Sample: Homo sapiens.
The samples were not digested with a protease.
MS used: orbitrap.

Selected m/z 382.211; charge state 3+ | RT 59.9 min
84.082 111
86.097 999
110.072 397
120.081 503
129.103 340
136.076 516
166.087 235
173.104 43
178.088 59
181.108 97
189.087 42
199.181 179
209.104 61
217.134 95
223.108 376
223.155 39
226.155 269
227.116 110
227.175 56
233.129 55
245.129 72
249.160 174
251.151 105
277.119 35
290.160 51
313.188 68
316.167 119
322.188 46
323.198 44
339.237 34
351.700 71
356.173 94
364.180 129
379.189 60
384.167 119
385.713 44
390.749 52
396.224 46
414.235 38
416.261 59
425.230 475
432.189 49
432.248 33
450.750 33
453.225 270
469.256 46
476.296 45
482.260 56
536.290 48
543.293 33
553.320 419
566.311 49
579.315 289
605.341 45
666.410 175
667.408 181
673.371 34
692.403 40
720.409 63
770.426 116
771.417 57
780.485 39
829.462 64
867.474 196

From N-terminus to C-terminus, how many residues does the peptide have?
Residues: 10.

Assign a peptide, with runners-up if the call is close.
1. PFAHLPKSTF	very strong

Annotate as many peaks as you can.
84.082 → immonium K-NH3
86.097 → immonium L/I
110.072 → immonium H
120.081 → immonium F
166.087 → y1
217.134 → a2
227.116 → b4 2+
245.129 → b2
290.160 → y5 2+
313.188 → internal-PKS
316.167 → b3
322.188 → internal-AHL
339.237 → internal-LPK
356.173 → internal-FAH
414.235 → internal-PKST
425.230 → a4
450.750 → y8 2+
453.225 → b4
469.256 → internal-FAHL
476.296 → internal-HLPK
482.260 → y4
566.311 → b5
579.315 → y5
692.403 → y6
829.462 → y7

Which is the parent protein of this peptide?
Elongation factor 1-gamma (EEF1G, P26641), residues 279 to 288.

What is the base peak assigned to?
At m/z 86.097: immonium L/I, corresponding to the immonium ion of leucine or isoleucine.

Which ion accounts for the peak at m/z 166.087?
Peak m/z 166.087 -> y1: the last residue (F), charge 1+.

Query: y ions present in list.
y1, y4, y5, y6, y7 and y8.